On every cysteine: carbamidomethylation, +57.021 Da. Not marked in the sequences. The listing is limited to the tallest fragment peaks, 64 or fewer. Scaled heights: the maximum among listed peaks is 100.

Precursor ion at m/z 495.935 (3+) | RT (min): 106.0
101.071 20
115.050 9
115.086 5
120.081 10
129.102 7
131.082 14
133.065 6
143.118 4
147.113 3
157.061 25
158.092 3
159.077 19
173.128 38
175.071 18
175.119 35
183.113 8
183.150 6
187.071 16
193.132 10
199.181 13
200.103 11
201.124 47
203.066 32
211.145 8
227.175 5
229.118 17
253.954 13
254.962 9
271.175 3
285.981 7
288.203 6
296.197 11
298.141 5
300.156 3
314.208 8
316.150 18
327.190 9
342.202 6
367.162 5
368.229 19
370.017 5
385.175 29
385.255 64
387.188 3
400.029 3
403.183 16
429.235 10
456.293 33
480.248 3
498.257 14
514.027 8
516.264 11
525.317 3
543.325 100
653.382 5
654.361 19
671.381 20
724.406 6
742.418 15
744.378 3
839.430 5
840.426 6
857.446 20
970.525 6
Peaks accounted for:
543.325,y5
385.255,y3
201.124,internal-IS
173.128,internal-IS-CO
175.119,y1
456.293,y4
203.066,b2
385.175,b4-H2O
857.446,y8
101.071,imm(Q)
671.381,y6
368.229,y3-NH3
159.077,internal-SA
654.361,y6-NH3
175.071,a2
316.150,b3
229.118,internal-DI
403.183,b4
187.071,internal-DA
742.418,y7
131.082,internal-SA-CO
498.257,b5-H2O
199.181,internal-LL-CO
200.103,internal-AQ
516.264,b5
296.197,internal-ISL-H2O
429.235,internal-DISL
193.132,y3++
327.190,y6-H2O++
211.145,internal-PL
183.113,internal-IS-H2O
314.208,internal-ISL
840.426,y8-NH3
724.406,y7-H2O
183.150,internal-PL-CO
970.525,y9
288.203,y2
342.202,internal-LLD
227.175,internal-LL
839.430,y8-H2O
298.141,b3-H2O
158.092,y1-NH3
300.156,internal-LDA
271.175,y2-NH3
525.317,y5-H2O
744.378,b7
Likeliest peptide: SDISLLDAQSAPLR
P(correct): 0.99
Modifications: none | Elemental formula: C63H108N18O23 | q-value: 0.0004 | Source protein: Beta-lactoglobulin (LGB, P02754) | Residues: 43-56 | Protein's organism: Bos taurus | Termini: one end was not made by the enzyme | Order not fixed by the main ion series: S1-D2

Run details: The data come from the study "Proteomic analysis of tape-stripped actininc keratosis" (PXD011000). Sample from Homo sapiens. Conditions of this sample: material: skin stratum corneum (tape strip); clinical group: actinic keratosis lesion. Peptides were produced with trypsin as the protease. Instrument: Q Exactive (fragmentation by HCD).